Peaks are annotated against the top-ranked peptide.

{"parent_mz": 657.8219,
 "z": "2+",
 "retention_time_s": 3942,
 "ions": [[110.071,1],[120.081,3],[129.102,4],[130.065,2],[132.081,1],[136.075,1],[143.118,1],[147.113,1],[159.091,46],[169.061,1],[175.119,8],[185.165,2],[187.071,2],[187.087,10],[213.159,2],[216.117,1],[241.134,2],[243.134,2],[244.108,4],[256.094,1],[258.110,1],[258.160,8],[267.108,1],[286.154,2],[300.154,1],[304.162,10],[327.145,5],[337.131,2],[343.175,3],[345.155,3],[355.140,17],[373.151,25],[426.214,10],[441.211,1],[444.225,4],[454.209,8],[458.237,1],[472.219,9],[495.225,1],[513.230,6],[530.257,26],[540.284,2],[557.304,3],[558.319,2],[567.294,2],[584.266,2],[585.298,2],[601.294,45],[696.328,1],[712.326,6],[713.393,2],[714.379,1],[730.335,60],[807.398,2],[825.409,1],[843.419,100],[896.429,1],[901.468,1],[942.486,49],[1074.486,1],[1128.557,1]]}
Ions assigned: 175.119: y1 +R | 304.162: y2 +E | 530.257: y4 +PE | 601.294: y5 +A | 730.335: y6 +E | 843.419: y7 +L | 942.486: y8 +V | 1128.557: y9 +W | 187.071: b2 +EG | 373.151: b3 +W | 472.219: b4 +V | 585.298: b5 +L | 286.154: y2-H2O | 513.230: y4-NH3 | 584.266: y5-NH3 | 712.326: y6-H2O | 825.409: y7-H2O | 169.061: b2-H2O | 355.140: b3-H2O | 454.209: b4-H2O | 567.294: b5-H2O | 696.328: b6-H2O | 345.155: a3 | 444.225: a4 | 557.304: a5 | 185.165: internal VL-CO | 213.159: internal VL | 243.134: internal LE | 244.108: internal GW | 343.175: internal GWV | 159.091: immonium W
Sequences that fit:
  EGWVLEAPEER (0.99)
Measured neutral mass: 1313.629 Da
Order not shown by the fragments: E1-G2, P8-E9

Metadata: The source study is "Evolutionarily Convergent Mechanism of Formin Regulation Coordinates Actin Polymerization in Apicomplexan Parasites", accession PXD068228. Sample organism: Toxoplasma gondii ME49. Recorded for this sample: strain: ME49; extract: in-gel tryptic digest. The protein sample was treated with trypsin for digestion. Run on Orbitrap Eclipse.